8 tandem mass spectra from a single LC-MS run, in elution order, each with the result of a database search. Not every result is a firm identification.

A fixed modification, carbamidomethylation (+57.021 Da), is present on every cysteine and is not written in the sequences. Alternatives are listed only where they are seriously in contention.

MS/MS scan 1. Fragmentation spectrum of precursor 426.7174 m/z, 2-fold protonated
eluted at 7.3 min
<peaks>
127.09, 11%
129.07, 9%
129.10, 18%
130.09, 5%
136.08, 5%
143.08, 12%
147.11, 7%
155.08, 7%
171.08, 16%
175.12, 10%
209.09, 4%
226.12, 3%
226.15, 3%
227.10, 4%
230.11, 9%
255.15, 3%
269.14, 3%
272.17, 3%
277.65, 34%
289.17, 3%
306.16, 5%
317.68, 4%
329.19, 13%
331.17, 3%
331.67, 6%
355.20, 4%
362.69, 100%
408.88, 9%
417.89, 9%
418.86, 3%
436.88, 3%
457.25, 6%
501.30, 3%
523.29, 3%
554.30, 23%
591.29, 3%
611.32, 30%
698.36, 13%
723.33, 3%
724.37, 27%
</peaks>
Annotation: y1 +R = 175.12, y2 +P = 272.17, y3 +G = 329.19, y4 +Q = 457.25, y7 +PGS = 698.36, b2 +GP = 155.08, a2 = 127.09
What it could be:
  GPPGSQGPR, probability 0.85
Mods: none | Elemental formula: C35H57N13O12 | Theoretical neutral mass: 851.4250 Da | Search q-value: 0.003 | Protein's organism: Mus musculus | Termini: one end was not made by the enzyme

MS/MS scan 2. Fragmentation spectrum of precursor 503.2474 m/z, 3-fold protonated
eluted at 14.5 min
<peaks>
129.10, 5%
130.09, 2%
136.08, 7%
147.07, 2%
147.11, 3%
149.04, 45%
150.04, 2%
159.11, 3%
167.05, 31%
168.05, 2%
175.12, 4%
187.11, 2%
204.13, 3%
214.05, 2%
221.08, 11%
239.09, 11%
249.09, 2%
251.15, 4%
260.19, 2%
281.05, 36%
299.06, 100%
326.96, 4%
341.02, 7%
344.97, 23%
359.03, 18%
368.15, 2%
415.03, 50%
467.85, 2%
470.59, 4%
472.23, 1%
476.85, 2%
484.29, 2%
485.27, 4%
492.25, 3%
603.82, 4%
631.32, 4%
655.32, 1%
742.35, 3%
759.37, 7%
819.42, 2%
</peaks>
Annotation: none made
What it could be: not identified

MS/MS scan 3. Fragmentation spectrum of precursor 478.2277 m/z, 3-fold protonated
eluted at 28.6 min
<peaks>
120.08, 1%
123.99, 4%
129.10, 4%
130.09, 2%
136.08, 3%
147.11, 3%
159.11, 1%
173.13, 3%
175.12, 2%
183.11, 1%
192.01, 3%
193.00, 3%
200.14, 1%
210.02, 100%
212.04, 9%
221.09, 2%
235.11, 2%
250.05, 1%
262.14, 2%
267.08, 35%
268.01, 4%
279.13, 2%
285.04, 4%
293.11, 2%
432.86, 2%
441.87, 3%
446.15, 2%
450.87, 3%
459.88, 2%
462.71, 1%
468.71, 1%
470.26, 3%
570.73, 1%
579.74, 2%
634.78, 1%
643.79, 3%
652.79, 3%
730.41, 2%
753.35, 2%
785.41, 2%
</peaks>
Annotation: y1 +K = 147.11, y2 +D = 262.14, y11++ = 652.79, b11++ = 643.79, y1-H2O = 129.10, y1-NH3 = 130.09, b11-H2O++ = 634.78
What it could be:
  KPLNIDHLSDDK with a calcium ion in place of two protons (+37.947 Da); the site is not settled, probability 0.25

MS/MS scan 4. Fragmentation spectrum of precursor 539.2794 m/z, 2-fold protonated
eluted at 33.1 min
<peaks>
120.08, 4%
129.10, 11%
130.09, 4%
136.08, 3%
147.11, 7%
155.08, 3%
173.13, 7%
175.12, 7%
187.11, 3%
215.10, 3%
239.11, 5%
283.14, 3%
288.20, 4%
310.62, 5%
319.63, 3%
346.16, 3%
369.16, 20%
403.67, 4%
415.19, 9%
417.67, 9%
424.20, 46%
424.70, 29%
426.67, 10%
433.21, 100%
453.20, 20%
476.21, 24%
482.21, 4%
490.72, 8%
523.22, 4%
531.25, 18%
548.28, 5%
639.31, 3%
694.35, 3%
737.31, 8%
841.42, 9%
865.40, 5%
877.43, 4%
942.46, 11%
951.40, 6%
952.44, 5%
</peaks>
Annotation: y1 +K = 147.11, b2 +PG = 155.08, b3 +Q = 283.14, y1-H2O = 129.10, y1-NH3 = 130.09, imm. Y = 136.08
What it could be:
  PGQYVDVTAK, probability 0.30

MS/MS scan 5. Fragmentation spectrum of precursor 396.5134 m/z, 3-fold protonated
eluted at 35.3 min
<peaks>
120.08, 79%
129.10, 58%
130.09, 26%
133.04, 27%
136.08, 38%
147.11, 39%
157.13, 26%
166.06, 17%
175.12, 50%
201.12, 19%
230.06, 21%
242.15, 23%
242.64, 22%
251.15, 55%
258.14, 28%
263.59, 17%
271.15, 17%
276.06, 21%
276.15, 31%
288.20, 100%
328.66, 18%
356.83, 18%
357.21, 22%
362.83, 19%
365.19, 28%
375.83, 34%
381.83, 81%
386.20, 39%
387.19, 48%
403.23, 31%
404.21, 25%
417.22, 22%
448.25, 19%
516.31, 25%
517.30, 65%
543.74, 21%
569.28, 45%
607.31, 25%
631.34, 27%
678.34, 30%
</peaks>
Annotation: y1 +R = 175.12, y4 +SSV = 448.25, y10++ = 543.74
What it could be:
  TSELEAASSVR and a potassium ion in place of a proton (+37.956 Da), position not fixed by the fragments, probability 0.25
  TFEEKEM[+15.9949]EK isolated at M+1, probability 0.10
Another sequence also explains some of the peaks.

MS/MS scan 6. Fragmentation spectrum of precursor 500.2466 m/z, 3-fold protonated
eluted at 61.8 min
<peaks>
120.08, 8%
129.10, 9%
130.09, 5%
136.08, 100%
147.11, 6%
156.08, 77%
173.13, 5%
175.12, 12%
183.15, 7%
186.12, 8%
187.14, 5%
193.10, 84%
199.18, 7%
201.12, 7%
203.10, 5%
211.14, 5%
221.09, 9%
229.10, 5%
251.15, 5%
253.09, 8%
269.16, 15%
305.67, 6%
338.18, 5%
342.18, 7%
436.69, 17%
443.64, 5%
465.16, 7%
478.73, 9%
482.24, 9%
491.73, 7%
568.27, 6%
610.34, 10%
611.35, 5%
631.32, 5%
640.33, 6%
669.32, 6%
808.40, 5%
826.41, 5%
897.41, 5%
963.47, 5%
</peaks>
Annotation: y1 +H = 156.08, y2 +L = 269.16, y5 +PML = 610.34, y5++ = 305.67, y7 +DT = 826.41, y8 +H = 963.47, y8++ = 482.24, b2 +GY = 221.09, y2-H2O = 251.15, y7-H2O = 808.40, a2 = 193.10, internal-TT = 203.10, internal-PM = 229.10, internal-HD = 253.09, internal-PML = 342.18, imm. Y = 136.08
What it could be:
  GYTTIHDTPMLLH, probability 0.99
Mods: none | Elemental formula: C67H103N17O20S | Theoretical neutral mass: 1497.7286 Da | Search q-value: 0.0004 | Protein's organism: Mus musculus | Termini: one end was not made by the enzyme

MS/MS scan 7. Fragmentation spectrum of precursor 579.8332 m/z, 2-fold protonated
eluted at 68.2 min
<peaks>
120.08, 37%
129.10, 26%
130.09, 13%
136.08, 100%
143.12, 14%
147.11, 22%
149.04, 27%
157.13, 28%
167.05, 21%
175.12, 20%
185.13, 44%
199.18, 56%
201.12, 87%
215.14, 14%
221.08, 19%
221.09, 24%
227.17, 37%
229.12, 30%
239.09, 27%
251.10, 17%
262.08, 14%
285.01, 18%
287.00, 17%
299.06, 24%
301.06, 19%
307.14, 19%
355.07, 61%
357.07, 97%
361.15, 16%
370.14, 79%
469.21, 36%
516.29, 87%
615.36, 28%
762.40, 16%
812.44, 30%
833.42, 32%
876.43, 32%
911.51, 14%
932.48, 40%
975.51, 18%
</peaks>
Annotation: y1 +K = 147.11, y2 +C = 307.14, y7 = 833.42, y8 +V = 932.48, b2 +IL = 227.17, y1-H2O = 129.10, y1-NH3 = 130.09, a2 = 199.18
What it could be:
  ILVGENLICK, probability 0.70

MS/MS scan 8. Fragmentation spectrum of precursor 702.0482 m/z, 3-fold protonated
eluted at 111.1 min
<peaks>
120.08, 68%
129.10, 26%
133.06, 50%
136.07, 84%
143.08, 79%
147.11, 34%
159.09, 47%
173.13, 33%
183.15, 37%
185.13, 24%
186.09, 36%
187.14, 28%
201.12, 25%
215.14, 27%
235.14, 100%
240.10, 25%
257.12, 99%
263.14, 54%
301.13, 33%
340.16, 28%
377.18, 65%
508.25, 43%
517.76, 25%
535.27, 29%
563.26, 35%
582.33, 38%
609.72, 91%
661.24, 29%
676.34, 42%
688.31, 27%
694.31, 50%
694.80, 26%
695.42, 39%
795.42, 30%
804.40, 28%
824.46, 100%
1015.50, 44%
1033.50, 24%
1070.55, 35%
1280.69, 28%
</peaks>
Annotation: y1 +K = 147.11, y7 = 795.42, y9 +FQ = 1070.55, y11 +PI = 1280.69, b5 = 582.33, b6 +L = 695.42, b7 +E = 824.46, y1-H2O = 129.10, imm. F = 120.08, imm. Y = 136.07
What it could be:
  TRPINLEPIFQGYIDSLK, probability 0.90
Mods: none | Elemental formula: C97H154N24O28 | Theoretical neutral mass: 2103.1364 Da | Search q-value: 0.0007 | Protein's organism: Homo sapiens | Termini: one end was not made by the enzyme

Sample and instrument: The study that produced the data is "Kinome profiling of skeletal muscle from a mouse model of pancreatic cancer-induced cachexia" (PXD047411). Sample organism: Mus musculus. Sample conditions: strain: C57BL/6J; material: quadriceps muscle; extract: multiplexed kinase inhibitor bead enrichment. Proteins were subjected to digestion with trypsin. Instrument = Q Exactive HF; fragmentation = HCD.